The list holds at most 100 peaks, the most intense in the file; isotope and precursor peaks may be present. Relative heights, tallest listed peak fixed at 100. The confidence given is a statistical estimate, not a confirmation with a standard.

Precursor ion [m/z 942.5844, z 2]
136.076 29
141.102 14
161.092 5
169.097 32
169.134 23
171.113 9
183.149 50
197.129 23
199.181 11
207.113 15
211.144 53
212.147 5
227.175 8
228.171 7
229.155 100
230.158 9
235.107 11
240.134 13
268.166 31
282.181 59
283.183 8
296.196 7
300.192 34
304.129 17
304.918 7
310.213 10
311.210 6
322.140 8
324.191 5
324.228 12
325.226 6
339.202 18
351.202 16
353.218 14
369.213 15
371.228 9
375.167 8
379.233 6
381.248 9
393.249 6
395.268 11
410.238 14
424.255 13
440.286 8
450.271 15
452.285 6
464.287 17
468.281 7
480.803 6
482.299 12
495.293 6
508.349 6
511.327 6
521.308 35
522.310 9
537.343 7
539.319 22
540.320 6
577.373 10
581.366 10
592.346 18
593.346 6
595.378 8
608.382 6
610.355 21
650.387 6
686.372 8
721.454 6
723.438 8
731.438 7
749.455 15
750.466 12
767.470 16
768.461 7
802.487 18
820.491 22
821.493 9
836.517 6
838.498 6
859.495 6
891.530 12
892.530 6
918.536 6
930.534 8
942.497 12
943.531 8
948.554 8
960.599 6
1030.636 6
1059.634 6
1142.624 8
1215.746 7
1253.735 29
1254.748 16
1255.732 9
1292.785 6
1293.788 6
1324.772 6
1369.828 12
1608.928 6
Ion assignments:
229.16 → y2
282.18 → y3-H2O
211.14 → y2-H2O
300.19 → y3
268.17 → VAP internal
539.32 → PLASIG internal
820.49 → y9-H2O
339.20 → IGAP internal
767.47 → y8
749.46 → y8-H2O
369.21 → PLAS internal
450.27 → PIAPA internal
353.22 → APIA internal
240.13 → APA internal
482.30 → PLASI internal
324.23 → b3
199.18 → a2
395.27 → LPLA internal
577.37 → b6-H2O
581.37 → y6-H2O
371.23 → ALSV internal
230.16 → y2 iso1
821.49 → y9-H2O iso1
381.25 → y4-H2O
227.18 → b2
595.38 → b6
283.18 → y3-H2O iso1
468.28 → y5-H2O
540.32 → PLASIG internal iso1
508.35 → b5
836.52 → b9
1030.64 → y11-H2O
838.50 → y9
379.23 → PIAP internal
212.15 → y2-H2O iso1
Likeliest peptide: ILPLASIGAPIAPALSVAPL, 0.90
Modifications: none; Chemical formula: C90H154N20O23; Calculated monoisotopic mass: 1883.1496 Da; Intensity explained: 45%; Bonds covered: 9 of 19; Precursor neutral mass: 1883.154 Da; Order not shown by the fragments: L4-A5, I7-A9, P10-I11, P13-V17, P19-L20

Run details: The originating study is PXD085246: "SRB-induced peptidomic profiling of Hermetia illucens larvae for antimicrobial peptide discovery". The sample originates from Hermetia illucens. Was there a digestion step? No, the peptides were measured without protease treatment. Instrument: Q Exactive HF-X (fragmentation by HCD).